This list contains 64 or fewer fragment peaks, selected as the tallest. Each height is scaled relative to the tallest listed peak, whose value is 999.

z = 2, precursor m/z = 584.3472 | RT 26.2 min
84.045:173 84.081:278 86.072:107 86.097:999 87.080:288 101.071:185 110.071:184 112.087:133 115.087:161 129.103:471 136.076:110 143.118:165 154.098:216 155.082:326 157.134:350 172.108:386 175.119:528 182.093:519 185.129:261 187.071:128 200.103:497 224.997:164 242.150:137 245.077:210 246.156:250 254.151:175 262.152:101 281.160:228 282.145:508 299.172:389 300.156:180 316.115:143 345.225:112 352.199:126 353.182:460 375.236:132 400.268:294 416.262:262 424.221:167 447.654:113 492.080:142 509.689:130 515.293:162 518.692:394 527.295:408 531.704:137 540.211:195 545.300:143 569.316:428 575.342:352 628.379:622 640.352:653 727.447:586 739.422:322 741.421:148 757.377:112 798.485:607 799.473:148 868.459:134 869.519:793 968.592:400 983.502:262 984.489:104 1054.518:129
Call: QAVAAVIDRPK
Est. probability: 99%
Modified residues: none | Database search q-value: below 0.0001 | Observed mass: 1166.680 Da
Peak identities: 400.268 = y3, 515.293 = y4, 628.379 = y5, 727.447 = y6, 798.485 = y7, 869.519 = y8, 968.592 = y9, 200.103 = b2, 299.172 = b3, 129.103 = y1-H2O, 182.093 = b2-H2O, 281.160 = b3-H2O, 282.145 = b3-NH3, 352.199 = b4-H2O, 353.182 = b4-NH3, 424.221 = b5-NH3, 101.071 = a1, 172.108 = a2, 575.342 = parent-H2O^2, 242.150 = int AVA, 84.045 = imm Q-NH3, 84.081 = imm K-NH3, 86.097 = imm L/I, 112.087 = imm R-NH3
Likely interfering peptide: IADEVAGHLSR [z=2] - 175.119 = y1, 185.129 = b2, 262.152 = y2, 300.156 = b3, 375.236 = y3, 569.316 = y5, 640.352 = y6, 739.422 = y7, 868.459 = y8

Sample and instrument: This one is from Streptomyces peucetius subsp. caesius. The sample was digested using trypsin. The spectra come from Q Exactive HF, and fragmentation was by HCD.